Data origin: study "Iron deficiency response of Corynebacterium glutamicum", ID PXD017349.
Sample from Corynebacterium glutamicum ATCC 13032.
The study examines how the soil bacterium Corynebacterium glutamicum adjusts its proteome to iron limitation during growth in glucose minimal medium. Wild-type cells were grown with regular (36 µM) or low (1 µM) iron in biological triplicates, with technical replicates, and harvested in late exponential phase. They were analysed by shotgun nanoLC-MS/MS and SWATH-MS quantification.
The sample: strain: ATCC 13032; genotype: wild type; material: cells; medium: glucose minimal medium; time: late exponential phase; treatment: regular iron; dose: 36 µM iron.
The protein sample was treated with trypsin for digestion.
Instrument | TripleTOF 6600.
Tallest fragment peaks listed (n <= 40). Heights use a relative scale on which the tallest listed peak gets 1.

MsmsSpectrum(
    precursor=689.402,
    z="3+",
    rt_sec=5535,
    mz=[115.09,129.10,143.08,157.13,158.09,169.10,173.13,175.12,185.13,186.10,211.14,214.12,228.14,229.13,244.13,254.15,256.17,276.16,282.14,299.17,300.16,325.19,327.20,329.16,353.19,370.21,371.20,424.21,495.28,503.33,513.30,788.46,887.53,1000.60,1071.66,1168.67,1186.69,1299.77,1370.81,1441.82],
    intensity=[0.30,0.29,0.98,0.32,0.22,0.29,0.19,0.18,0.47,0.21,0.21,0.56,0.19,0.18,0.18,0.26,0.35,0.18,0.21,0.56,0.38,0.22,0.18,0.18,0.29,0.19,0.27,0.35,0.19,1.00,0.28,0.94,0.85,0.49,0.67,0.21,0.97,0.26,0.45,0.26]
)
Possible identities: {"AAALNALAAIDALVGIDKVTR": "very strong"}
Modifications: none | Chemical formula: C91H160N26O28 | Theoretical neutral mass: 2065.1895 Da | Matched intensity: 74% | Bond coverage: 14 of 20 | Protein: Translation initiation inhibitor (Cgl0282, Q8NTM4) | Organism: Corynebacterium glutamicum | Observed mass: 2065.184 Da
Explained peaks:
  115.09 a2
  143.08 b2
  157.13 int. AL-28
  158.09 y1-17
  175.12 y1
  185.13 int. AL
  214.12 b3
  228.14 int. LN
  256.17 int. AAL
  276.16 y2
  299.17 int. ALN
  327.20 b4
  370.21 int. AALN
  424.21 b5-17
  503.33 y4
  788.46 y7
  887.53 y8
  1000.60 y9
  1071.66 y10
  1168.67 y11-18
  1186.69 y11
  1299.77 y12
  1370.81 y13
  1441.82 y14